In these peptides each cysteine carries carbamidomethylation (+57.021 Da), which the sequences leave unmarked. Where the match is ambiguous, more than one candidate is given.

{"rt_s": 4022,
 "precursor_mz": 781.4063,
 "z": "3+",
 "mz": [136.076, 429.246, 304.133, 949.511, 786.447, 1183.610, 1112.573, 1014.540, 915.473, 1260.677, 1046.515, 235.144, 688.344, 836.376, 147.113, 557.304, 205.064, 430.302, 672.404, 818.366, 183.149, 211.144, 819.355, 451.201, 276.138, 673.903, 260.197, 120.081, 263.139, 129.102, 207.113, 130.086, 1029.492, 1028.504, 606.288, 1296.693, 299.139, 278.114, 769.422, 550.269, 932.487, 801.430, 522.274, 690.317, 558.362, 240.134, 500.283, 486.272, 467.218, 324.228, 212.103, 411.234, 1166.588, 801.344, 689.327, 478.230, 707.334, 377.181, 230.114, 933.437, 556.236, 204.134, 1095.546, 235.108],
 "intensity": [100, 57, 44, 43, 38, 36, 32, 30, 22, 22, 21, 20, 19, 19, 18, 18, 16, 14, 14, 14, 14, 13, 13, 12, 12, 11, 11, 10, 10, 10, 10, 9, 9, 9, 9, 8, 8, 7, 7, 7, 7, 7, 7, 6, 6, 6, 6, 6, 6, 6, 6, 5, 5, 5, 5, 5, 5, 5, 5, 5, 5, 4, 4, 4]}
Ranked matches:
1. VYNTQTEPLIAYYNNQGLLK (confident)
Modified residues: none; Precursor error: +0.7 ppm; Cleavages seen: 17 of 19; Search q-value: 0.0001; Protein match: Adenylate kinase (adk, A0A857DFS7); Position in protein: 174-193; Taxon: Dehalobacter restrictus; Order taken from the database: V1-Y2, G17-L18
Peak identities: {"147.113": "y1+", "260.197": "y2+", "430.302": "y4+", "558.362": "y5+", "672.404": "y6+", "786.447": "y7+", "949.511": "y8+", "1112.573": "y9+", "1183.610": "y10+", "1296.693": "y11+", "263.139": "b2+", "377.181": "b3+", "478.230": "b4+", "606.288": "b5+", "707.334": "b6+", "836.376": "b7+", "933.437": "b8+", "1046.515": "b9+", "129.102": "y1-H2O+", "130.086": "y1-NH3+", "769.422": "y7-NH3+", "932.487": "y8-NH3+", "1095.546": "y9-NH3+", "1166.588": "y10-NH3+", "689.327": "b6-H2O+", "818.366": "b7-H2O+", "819.355": "b7-NH3+", "1028.504": "b9-H2O+", "1029.492": "b9-NH3+", "235.144": "a2+", "183.149": "int. PL-CO", "207.113": "int. AY-CO", "211.144": "int. PL", "212.103": "int. TQ-H2O", "230.114": "int. TQ", "235.108": "int. AY", "278.114": "int. YN", "324.228": "int. PLI", "136.076": "imm(Y)"}
Probably co-isolated: M[Oxidation]GVFVVNIMGAPGAGK [z=2] - y2+ 204.134, b2+ 205.064, b3+ 304.133, y5+ 429.246, b4+ 451.201, y6+ 500.283, b5+ 550.269, y7+ 557.304, y8+ 688.344, y9+ 801.430, y10+ 915.473, y11+ 1014.540, y13+ 1260.677

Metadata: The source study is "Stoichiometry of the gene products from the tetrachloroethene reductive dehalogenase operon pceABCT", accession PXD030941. The sample analysed here came from Dehalobacter restrictus. Enzyme used for proteolysis: trypsin. Instrument = Orbitrap Exploris 480; fragmentation = HCD.